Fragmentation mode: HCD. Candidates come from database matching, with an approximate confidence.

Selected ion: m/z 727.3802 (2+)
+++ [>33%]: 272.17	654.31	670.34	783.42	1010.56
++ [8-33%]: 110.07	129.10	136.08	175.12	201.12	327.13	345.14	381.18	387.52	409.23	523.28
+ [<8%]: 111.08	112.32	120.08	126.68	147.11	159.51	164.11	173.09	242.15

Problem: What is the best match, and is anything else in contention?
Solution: QDTVNLLFNHPR
Posterior probability: 0.99

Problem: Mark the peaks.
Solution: 110.07 (imm. H), 120.08 (imm. F), 175.12 (y1), 201.12 (internal TV), 272.17 (y2), 327.13 (b3-H2O), 345.14 (b3), 409.23 (y3), 523.28 (y4), 654.31 (b6-NH3), 670.34 (y5), 783.42 (y6), 1010.56 (y8)